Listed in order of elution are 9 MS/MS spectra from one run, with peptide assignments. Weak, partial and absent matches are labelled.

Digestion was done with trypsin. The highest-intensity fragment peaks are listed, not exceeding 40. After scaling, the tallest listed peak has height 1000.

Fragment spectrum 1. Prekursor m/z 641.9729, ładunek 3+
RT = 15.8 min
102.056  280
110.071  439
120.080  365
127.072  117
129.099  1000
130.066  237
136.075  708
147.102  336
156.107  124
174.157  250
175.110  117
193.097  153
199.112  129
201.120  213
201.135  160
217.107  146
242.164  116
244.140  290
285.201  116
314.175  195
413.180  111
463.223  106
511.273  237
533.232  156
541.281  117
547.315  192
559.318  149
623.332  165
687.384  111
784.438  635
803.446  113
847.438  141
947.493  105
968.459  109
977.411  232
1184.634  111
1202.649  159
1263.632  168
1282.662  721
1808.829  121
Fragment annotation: 136.075 -> immonium Y | 784.438 -> y6 | 110.071 -> immonium H | 120.080 -> immonium F | 102.056 -> immonium E | 977.411 -> b8 | 193.097 -> a2 | 541.281 -> internal PWEK | 687.384 -> y5 | 413.180 -> internal PWE | 947.493 -> y7
What it could be:
  YGHFTNQEYPWEKPK: 60%
Measured neutral mass: 1922.897 Da

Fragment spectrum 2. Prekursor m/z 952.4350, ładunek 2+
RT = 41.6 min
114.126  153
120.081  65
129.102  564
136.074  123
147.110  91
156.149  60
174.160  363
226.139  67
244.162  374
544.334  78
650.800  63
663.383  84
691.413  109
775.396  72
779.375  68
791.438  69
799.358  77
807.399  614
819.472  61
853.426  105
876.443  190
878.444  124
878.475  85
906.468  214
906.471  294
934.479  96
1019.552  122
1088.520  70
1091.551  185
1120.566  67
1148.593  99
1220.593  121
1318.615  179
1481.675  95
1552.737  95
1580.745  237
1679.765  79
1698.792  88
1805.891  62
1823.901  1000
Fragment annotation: 807.399 -> b8-H2O | 129.102 -> y1-H2O | 244.162 -> a3 | 1318.615 -> b12 | 136.074 -> immonium Y | 1481.675 -> b13 | 147.110 -> y1 | 799.358 -> y7
What it could be:
  ASLGYAYVNYTDYESGK picked at isotope +3: 25%
  KSSMMSTSSTSFSNFFK: 25%
Measured neutral mass: 1902.855 Da (M+3 peak)

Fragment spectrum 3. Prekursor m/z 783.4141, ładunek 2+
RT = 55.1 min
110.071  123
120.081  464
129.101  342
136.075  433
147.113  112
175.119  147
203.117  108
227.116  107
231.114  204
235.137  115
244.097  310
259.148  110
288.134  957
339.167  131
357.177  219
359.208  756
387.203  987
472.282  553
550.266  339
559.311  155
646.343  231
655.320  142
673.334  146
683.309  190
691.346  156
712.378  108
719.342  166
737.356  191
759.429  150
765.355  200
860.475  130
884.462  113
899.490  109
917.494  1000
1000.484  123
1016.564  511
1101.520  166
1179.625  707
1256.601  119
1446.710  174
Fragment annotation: 917.494 -> y9 | 387.203 -> b4 | 288.134 -> b3 | 359.208 -> a4 | 1179.625 -> y11 | 472.282 -> y4 | 1016.564 -> y10 | 120.081 -> immonium F | 136.075 -> immonium Y | 550.266 -> b5 | 646.343 -> y6 | 231.114 -> b2 | 559.311 -> y5 | 759.429 -> y7 | 860.475 -> y8 | 147.113 -> y1 | 899.490 -> y9-H2O | 203.117 -> a2
What it could be:
  (+26.02)-FGGVYVGTLSSPEVK: 85%
Error: -0.0 ppm
Measured neutral mass: 1564.814 Da

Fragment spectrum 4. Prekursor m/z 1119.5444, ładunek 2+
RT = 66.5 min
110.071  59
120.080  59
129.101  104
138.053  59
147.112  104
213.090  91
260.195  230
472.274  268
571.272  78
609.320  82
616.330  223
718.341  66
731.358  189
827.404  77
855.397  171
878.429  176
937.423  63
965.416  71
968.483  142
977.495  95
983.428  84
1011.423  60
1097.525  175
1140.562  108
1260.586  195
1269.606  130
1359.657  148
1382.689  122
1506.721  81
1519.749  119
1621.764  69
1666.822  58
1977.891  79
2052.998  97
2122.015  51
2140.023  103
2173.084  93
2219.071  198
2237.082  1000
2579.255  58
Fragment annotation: 2237.082 -> prec | 968.483 -> b8 | 1269.606 -> y11 | 147.112 -> y1 | 129.101 -> y1-H2O | 571.272 -> y9(2+) | 718.341 -> y6-H2O | 110.071 -> immonium H
What it could be:
  ILNHM(+15.99)IETGAEYIMELTDK picked at isotope +1: 50%
  ILNHMIETGAEYIM(+15.99)ELTDK picked at isotope +1: 5%
Measured neutral mass: 2237.074 Da (M+1 peak)

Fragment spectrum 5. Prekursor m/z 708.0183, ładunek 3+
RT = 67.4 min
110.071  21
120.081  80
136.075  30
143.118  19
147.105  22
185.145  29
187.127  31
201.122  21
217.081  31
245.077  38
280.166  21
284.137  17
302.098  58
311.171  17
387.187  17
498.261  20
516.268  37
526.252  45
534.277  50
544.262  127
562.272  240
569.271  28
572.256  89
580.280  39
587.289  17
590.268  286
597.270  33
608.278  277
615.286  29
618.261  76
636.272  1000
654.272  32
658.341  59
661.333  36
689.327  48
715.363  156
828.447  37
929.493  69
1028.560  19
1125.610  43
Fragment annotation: 715.363 -> y7 | 544.262 -> y5-NH3 | 120.081 -> immonium F | 929.493 -> y9 | 658.341 -> y6 | 302.098 -> b3 | 1125.610 -> y11 | 245.077 -> b2 | 828.447 -> y8 | 217.081 -> a2 | 1028.560 -> y10
What it could be:
  DEGIEFFASPVTLGPEGVEK picked at isotope +1: 90%
Measured neutral mass: 2121.033 Da (M+1 peak)

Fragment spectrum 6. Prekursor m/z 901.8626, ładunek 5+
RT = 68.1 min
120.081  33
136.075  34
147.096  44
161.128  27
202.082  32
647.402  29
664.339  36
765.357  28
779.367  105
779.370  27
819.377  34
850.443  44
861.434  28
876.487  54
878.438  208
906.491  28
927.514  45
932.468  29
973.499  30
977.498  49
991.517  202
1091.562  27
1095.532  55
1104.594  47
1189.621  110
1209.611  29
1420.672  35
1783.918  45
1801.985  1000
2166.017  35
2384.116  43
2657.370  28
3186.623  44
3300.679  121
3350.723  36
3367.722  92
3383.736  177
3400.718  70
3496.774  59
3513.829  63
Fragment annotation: -
What it could be: unidentified
Measured neutral mass: 4504.277 Da

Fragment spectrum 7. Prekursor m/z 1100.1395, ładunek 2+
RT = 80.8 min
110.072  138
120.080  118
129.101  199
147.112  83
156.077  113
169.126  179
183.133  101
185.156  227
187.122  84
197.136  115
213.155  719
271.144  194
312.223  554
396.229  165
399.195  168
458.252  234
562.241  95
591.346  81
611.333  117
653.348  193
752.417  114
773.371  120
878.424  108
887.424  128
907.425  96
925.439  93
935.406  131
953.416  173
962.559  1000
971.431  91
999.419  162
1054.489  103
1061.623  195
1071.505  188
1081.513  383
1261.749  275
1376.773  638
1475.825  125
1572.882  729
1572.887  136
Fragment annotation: 962.559 -> y8 | 1376.773 -> y12 | 312.223 -> b3 | 1261.749 -> y11 | 129.101 -> y1-H2O | 1061.623 -> y9 | 653.348 -> y5 | 1572.887 -> y14 | 1475.825 -> y13 | 752.417 -> y6 | 147.112 -> y1
What it could be:
  VLVISNPVN(+0.98)SLVPIVYETLK picked at isotope +1: 90%
Measured neutral mass: 2198.264 Da (M+1 peak)

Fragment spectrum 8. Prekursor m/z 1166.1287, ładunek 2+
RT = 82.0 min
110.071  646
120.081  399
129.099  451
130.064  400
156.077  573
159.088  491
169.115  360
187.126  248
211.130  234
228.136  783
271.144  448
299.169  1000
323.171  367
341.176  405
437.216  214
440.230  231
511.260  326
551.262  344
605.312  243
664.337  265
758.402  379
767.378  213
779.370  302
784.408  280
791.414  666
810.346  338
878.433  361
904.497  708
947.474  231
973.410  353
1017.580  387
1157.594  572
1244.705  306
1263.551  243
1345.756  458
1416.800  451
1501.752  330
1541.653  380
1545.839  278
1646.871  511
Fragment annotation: 299.169 -> b3 | 228.136 -> b2 | 904.497 -> y8 | 791.414 -> y7 | 1646.871 -> y15 | 1345.756 -> y12 | 1416.800 -> y13 | 1017.580 -> y9 | 1244.705 -> y11 | 1545.839 -> y14 | 605.312 -> y5
What it could be:
  INALNSATEATNLILSVDETIK picked at isotope +1: 98%
Measured neutral mass: 2330.243 Da (M+1 peak)

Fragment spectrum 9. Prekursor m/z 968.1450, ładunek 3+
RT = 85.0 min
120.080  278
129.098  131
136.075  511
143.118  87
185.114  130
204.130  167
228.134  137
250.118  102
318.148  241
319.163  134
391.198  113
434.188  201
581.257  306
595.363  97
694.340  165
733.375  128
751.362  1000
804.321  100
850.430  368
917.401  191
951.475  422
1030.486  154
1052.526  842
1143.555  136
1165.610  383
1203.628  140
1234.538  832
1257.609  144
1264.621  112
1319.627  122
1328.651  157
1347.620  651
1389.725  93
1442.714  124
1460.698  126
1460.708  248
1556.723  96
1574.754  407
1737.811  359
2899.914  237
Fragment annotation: 751.362 -> y7 | 1052.526 -> y10 | 1234.538 -> b10 | 1347.620 -> b11 | 136.075 -> immonium Y | 951.475 -> y9 | 1574.754 -> b13 | 1165.610 -> y11 | 850.430 -> y8 | 1737.811 -> b14 | 581.257 -> y5 | 120.080 -> immonium F | 1460.708 -> b12 | 318.148 -> b2 | 434.188 -> y4 | 694.340 -> y6 | 228.134 -> internal LN | 319.163 -> y3 | 1442.714 -> y13 | 1319.627 -> a11 | 391.198 -> internal LNY
What it could be:
  VW(+31.99)LSFTHDTDILNYLTTVGLFDDGK: 85%
Error: +2.0 ppm
Measured neutral mass: 2901.413 Da